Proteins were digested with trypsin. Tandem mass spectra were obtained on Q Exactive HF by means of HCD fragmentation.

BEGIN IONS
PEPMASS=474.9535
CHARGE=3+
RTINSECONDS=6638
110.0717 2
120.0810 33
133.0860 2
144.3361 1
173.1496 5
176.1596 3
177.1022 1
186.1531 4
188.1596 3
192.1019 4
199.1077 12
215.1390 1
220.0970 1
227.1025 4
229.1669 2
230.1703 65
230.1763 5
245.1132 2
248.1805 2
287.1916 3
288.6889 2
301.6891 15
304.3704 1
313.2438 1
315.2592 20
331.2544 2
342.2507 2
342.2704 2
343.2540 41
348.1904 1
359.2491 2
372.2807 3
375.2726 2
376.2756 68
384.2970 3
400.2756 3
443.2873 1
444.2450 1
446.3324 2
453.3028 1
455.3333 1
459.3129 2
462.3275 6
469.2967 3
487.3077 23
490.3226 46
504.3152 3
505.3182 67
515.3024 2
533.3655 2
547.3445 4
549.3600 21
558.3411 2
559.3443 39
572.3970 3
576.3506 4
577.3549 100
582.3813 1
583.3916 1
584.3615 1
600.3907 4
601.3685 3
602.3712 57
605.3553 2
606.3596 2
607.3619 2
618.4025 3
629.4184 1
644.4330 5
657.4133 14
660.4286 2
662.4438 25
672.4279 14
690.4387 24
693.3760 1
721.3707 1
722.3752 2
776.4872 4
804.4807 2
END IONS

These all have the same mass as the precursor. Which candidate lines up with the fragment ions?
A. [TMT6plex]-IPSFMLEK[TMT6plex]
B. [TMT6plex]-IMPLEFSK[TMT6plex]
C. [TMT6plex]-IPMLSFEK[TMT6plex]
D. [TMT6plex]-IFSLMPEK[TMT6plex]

Best fit: D

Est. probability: 0.99
Peak identities: 376.2756 [y1], 505.3182 [y2], 602.3712 [y3], 301.6891 [y3++], 343.2540 [b1], 490.3226 [b2], 577.3549 [b3], 690.4387 [b4], 359.2491 [y1-NH3], 487.3077 [y2-H2O], 584.3615 [y3-H2O], 559.3443 [b3-H2O], 672.4279 [b4-H2O], 315.2592 [a1], 462.3275 [a2], 549.3600 [a3], 662.4438 [a4], 199.1077 [internal PE-CO], 227.1025 [internal PE], 348.1904 [internal FSL], 120.0810 [immonium F], 230.1703 [tag ion]